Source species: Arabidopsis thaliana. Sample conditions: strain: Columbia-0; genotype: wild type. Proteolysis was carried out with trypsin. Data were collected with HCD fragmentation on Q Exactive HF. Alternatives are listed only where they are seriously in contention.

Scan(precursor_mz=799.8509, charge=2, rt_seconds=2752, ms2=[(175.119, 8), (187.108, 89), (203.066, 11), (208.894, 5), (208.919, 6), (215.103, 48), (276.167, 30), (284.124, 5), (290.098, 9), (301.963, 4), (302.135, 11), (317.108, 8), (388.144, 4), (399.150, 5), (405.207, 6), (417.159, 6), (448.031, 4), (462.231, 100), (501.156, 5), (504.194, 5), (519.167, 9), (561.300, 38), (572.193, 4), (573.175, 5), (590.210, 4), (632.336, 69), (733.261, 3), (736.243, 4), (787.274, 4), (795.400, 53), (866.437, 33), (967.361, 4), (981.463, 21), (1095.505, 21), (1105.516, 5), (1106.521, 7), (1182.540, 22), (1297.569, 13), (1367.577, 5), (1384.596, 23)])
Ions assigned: 175.12 = y1, 276.17 = y2, 405.21 = y3, 462.23 = y4, 561.30 = y5, 632.34 = y6, 795.40 = y7, 866.44 = y8, 981.46 = y9, 1095.51 = y10, 1182.54 = y11, 1297.57 = y12, 1384.60 = y13, 215.10 = b2, 302.14 = b3, 417.16 = b4, 504.19 = b5, 733.26 = b7, 967.36 = b9, 1367.58 = y13-17, 284.12 = b3-18, 399.15 = b4-18, 787.27 = b8-17, 187.11 = a2, 203.07 = internal-SD, 290.10 = internal-SDS, 317.11 = internal-DSN, 388.14 = internal-SNDA
Sequence: DVSDSNDAYAVGETR
Reliability: high
PTMs: none
Molecular formula: C64H99N19O29
Calculated mass: 1597.6856 Da
Backbone bonds with an ion: 13 of 14
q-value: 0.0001
Order not fixed by the main ion series: D1-V2